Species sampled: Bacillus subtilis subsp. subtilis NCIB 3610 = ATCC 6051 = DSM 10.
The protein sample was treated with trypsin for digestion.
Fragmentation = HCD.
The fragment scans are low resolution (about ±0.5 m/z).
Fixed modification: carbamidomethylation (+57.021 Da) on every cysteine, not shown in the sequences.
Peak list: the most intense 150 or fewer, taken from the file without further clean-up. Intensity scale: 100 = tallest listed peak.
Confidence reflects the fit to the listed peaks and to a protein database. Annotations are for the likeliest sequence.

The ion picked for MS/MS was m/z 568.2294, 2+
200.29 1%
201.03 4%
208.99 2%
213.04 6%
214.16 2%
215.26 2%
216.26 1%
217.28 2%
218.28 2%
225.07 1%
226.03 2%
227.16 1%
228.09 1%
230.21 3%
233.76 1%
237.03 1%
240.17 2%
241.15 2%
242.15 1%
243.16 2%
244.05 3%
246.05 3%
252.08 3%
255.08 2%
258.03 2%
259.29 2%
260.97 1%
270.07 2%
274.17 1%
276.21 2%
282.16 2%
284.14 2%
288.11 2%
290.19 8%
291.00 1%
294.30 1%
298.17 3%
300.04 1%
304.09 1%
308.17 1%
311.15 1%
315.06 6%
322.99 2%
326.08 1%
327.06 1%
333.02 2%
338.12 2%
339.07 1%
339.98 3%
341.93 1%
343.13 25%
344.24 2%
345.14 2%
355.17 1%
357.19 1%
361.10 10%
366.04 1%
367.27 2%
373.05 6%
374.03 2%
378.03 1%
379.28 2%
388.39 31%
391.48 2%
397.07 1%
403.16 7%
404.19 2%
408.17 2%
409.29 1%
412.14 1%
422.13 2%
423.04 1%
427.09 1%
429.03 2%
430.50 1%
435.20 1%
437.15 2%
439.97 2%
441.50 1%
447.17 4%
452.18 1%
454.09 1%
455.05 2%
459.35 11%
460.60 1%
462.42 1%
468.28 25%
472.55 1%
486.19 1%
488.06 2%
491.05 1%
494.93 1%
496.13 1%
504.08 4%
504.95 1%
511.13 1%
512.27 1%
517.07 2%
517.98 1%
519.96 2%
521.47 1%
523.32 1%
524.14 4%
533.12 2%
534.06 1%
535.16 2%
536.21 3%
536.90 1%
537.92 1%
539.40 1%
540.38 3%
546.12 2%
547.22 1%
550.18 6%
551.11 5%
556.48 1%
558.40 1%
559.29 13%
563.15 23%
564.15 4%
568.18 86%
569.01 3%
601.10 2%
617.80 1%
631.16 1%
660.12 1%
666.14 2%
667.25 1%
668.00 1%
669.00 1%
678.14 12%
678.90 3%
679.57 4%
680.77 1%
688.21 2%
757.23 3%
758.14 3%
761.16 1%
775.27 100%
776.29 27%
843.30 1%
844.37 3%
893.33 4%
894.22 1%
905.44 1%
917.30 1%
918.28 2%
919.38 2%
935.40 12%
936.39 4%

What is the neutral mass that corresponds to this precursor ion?
1134.444 Da, i.e. (m/z − 1.00728) × 2.

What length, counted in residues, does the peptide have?
9 residues.

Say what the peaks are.
775.27 -> y6, 388.39 -> y6(2+), 776.29 -> y6+i, 468.28 -> y7(2+), 343.13 -> b3-18, 563.15 -> y4, 559.29 -> precursor-18(2+), 935.40 -> y7, 678.14 -> y5, 459.35 -> y7-18(2+), 361.10 -> b3, 290.19 -> y2, 403.16 -> y3, 201.03 -> b2, 936.39 -> y7+i, 564.15 -> y4+i, 757.23 -> y6-18, 404.19 -> y3+i

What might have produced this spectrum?
EACPDCLDR [almost certain]